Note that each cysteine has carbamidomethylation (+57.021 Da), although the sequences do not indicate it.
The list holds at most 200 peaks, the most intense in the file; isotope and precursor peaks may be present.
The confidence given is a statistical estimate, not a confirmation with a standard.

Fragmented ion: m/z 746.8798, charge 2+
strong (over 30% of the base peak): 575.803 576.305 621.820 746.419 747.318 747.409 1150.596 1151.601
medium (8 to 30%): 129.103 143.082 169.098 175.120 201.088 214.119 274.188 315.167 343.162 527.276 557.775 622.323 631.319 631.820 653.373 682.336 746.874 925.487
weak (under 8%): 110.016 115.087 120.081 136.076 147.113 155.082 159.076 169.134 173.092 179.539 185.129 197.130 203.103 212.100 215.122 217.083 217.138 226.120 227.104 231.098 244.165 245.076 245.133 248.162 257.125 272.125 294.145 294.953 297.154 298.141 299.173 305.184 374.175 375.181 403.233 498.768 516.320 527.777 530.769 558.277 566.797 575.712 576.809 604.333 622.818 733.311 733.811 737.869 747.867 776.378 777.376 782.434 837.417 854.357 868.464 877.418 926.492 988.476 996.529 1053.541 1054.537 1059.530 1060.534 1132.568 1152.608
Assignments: 115.087 = a(2), 143.082 = b(2), 155.082 = int PG, 173.092 = int AE-CO, 175.120 = y(1), 201.088 = int AE, 214.119 = b(3), 215.122 = b(3) 13C, 226.120 = int PGA, 227.104 = int EP, 272.125 = int AAE, 274.188 = y(2), 298.141 = int AEP, 315.167 = a(4), 343.162 = b(4), 403.233 = y(3), 498.768 = y(9)++, 516.320 = y(4), 527.276 = y(10)++, 527.777 = y(10)++ 13C, 566.797 = y(11)-H2O++, 575.803 = y(11)++, 576.305 = y(11)++ 13C, 576.809 = y(11)++ 13C2, 631.319 = y(12)-H2O++, 631.820 = y(12)-H2O++ 13C, 653.373 = y(5), 737.869 = precursor-H2O++, 868.464 = y(7), 925.487 = y(8), 926.492 = y(8) 13C, 996.529 = y(9), 1053.541 = y(10), 1054.537 = y(10) 13C, 1150.596 = y(11), 1151.601 = y(11) 13C, 1152.608 = y(11) 13C2
Hits:
* AAAEPGAGSQHLEVR | 99%
Mods: none
Elemental formula: C62H101N21O22
Calculated mass: 1491.7430 Da
Intensity explained: 54%
Cleavages seen: 12 of 14
Taxon: Homo sapiens
Neutral mass: 1491.745 Da
Order not shown by the fragments: S9-Q10

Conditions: Taxonomy: Homo sapiens. Dissociation method: HCD.